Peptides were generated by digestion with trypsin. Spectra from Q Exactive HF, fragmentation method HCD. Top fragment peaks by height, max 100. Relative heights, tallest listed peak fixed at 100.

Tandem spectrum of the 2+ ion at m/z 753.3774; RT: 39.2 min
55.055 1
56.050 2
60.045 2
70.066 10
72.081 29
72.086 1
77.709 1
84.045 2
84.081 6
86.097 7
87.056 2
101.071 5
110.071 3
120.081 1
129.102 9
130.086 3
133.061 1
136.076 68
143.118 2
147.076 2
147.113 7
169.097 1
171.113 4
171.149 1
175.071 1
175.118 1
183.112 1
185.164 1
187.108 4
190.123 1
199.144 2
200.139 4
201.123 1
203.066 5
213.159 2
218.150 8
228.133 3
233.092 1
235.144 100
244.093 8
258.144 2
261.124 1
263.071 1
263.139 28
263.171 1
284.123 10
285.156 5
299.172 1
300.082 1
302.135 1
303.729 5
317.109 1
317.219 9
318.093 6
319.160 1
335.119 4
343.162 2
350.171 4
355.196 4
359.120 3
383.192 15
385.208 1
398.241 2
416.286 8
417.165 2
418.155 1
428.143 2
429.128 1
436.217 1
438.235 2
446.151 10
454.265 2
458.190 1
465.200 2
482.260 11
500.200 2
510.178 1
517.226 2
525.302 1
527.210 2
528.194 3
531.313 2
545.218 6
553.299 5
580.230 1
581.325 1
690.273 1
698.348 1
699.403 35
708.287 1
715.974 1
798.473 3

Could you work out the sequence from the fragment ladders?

Precursor: m/z 753.3774; charge: 2+; neutral mass: 1504.740 Da.

In the y series, reading runs from the C-terminus and begins at water plus a proton (19.018):
y1 147.113: +128.095 = K
y2 218.150: +71.037 = A
y3 317.219: +99.069 = V
y4 416.286: +99.067 = V
y5 531.313: +115.027 = D
y7 699.403: +168.090 = maybe A + P; order not shown
y8 798.473: +99.070 = V
Between the last y ion and the whole peptide (MH+): 707.27 = a gap (residues unknown)

b series read N-terminus first; origin at a proton (1.007):
b2 263.139: +262.132 = maybe V + Y; order not shown
b3 350.171: +87.032 = S
b4 465.200: +115.029 = D
b5 580.230: +115.030 = D
b6 708.287: +128.057 = Q

Partial sequence: {262.132}SDDQV{168.090}DVVAK.

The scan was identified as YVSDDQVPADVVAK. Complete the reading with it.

YV weighs 262.132, for the gap of 262.132.
PA weighs 168.090, for the gap of 168.090.
Peptide mass: 1504.741 Da (calculated).

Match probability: 99%
Identified fragments: 60.045 immonium S, 70.066 immonium P, 72.081 immonium V, 84.045 immonium Q-NH3, 84.081 immonium K-NH3, 101.071 immonium Q, 129.102 y_1-H2O, 130.086 y_1-NH3, 136.076 immonium Y, 143.118 internal-VA-CO, 147.113 y_1, 169.097 internal-PA, 171.113 internal-VA, 171.149 internal-VV-CO, 175.071 internal-SD-CO, 187.108 internal-VS, 199.144 internal-VV, 200.139 y_2-H2O, 201.123 y_2-NH3, 203.066 internal-SD, 218.150 y_2, 228.133 internal-QV, 235.144 a_2, 244.093 internal-DQ, 263.139 b_2, 284.123 internal-PAD, 300.082 internal-SDD-H2O, 302.135 internal-VSD, 317.219 y_3, 318.093 internal-SDD, 343.162 internal-DQV, 350.171 b_3, 359.120 internal-DDQ, 383.192 internal-VPAD, 385.208 internal-ADVV, 416.286 y_4, 417.165 internal-VSDD, 446.151 internal-SDDQ, 458.190 internal-DDQV, 465.200 b_4, 482.260 internal-PADVV, 531.313 y_5, 553.299 internal-PADVVA, 580.230 b_5, 690.273 b_6-H2O, 699.403 y_7, 708.287 b_6, 798.473 y_8